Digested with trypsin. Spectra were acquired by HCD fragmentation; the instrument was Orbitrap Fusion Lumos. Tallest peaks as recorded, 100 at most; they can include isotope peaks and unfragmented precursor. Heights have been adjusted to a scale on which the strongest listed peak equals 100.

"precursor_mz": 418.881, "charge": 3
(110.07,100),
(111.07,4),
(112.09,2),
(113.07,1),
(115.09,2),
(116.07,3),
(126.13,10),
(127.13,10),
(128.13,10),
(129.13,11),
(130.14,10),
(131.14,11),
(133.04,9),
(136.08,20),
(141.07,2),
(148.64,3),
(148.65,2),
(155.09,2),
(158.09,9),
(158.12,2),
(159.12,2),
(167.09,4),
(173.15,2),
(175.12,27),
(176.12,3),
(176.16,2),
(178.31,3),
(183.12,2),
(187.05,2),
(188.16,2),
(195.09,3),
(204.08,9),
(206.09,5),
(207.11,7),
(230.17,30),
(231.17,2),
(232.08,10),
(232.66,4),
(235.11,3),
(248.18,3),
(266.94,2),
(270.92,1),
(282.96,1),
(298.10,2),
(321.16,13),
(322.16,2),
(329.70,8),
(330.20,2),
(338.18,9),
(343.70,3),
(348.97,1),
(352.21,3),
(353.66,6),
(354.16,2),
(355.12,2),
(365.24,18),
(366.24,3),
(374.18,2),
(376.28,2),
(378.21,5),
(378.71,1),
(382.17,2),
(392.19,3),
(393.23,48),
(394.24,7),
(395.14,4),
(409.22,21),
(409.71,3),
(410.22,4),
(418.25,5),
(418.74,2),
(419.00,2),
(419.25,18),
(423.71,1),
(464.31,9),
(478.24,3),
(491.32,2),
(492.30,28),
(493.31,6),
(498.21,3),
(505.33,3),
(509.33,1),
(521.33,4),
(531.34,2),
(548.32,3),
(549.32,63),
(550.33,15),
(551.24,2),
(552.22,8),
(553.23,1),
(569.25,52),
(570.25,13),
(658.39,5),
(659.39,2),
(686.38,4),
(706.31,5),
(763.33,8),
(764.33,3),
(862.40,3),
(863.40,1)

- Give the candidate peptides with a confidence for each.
  (+229.16)-YVGHC(+57.02)AYR, probability 0.99

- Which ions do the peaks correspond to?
  * 110.07 = imm(H)
* 111.07 = imm(H) isotope
* 112.09 = imm(R-NH3)
* 126.13 = tag reporter
* 127.13 = tag reporter
* 128.13 = tag reporter
* 129.13 = tag reporter
* 130.14 = tag reporter
* 131.14 = tag reporter
* 133.04 = imm(C(cam))
* 136.08 = imm(Y)
* 158.09 = y1-NH3
* 167.09 = internal GH-CO
* 175.12 = y1
* 176.12 = y1 isotope
* 195.09 = internal GH
* 204.08 = internal C(+57.02)A-CO
* 207.11 = internal AY-CO
* 230.17 = tag ion
* 231.17 = tag ion isotope
* 232.08 = internal C(+57.02)A
* 235.11 = internal AY
* 298.10 = internal HC(+57.02)
* 321.16 = y2-NH3
* 322.16 = y2-NH3 isotope
* 338.18 = y2
* 343.70 = b4++
* 353.66 = y5++
* 354.16 = y5++ isotope
* 355.12 = internal GHC(+57.02)
* 365.24 = a1
* 366.24 = a1 isotope
* 382.17 = y6++
* 392.19 = y3-NH3
* 393.23 = b1
* 394.24 = b1 isotope
* 395.14 = internal C(+57.02)AY
* 409.22 = y3
* 410.22 = y3 isotope
* 423.71 = b5++
* 464.31 = a2
* 492.30 = b2
* 493.31 = b2 isotope
* 521.33 = a3
* 549.32 = b3
* 550.33 = b3 isotope
* 551.24 = y4-H2O
* 552.22 = y4-NH3
* 553.23 = y4-NH3 isotope
* 569.25 = y4
* 570.25 = y4 isotope
* 658.39 = a4
* 659.39 = a4 isotope
* 686.38 = b4
* 706.31 = y5
* 763.33 = y6
* 764.33 = y6 isotope
* 862.40 = y7
* 863.40 = y7 isotope